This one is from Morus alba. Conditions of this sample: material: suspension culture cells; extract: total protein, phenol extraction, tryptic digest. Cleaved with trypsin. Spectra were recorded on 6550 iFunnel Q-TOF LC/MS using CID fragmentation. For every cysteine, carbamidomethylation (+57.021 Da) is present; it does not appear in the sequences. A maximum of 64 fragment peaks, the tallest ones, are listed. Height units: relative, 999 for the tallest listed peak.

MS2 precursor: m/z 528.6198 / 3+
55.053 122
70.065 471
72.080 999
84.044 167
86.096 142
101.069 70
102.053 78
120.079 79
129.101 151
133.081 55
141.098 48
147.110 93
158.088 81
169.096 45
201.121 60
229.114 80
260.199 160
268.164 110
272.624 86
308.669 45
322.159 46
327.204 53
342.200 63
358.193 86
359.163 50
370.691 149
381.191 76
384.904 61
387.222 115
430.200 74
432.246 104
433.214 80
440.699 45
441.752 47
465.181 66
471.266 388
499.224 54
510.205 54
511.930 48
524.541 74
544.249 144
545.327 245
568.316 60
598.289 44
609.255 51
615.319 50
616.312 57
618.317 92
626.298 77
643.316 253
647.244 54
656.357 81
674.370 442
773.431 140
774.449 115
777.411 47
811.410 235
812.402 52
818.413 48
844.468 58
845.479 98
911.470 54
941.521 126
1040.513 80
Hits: {"NPFGQVPAVEIGDLK": "99%"}
Modifications: none
Molecular formula: C72H114N18O22
Calculated monoisotopic mass: 1582.8355 Da
Precursor mass error: +1.3 ppm
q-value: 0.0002
Protein: glutathione transferase (L484_009076, W9QLQ7)
Precursor neutral mass: 1582.838 Da
Order not shown by the fragments: N1-Q5, G12-D13
Peak annotations:
imm. P: 70.065
imm. V: 72.080
imm. E-H2O: 84.044
imm. L/I: 86.096
imm. Q: 101.069
imm. E: 102.053
imm. F: 120.079
y1-H2O+: 129.101
y1+: 147.110
internal-PA: 169.096
y2+: 260.199
internal-VPA: 268.164
internal-VEI: 342.200
y3-NH3+: 358.193
y7++: 387.222
y4+: 432.246
y9++: 471.266
b5+: 544.249
y5+: 545.327
a6+: 615.319
b6-NH3+: 626.298
b6+: 643.316
y6-H2O+: 656.357
y6+: 674.370
y7+: 773.431
b8+: 811.410
y8+: 844.468
y9+: 941.521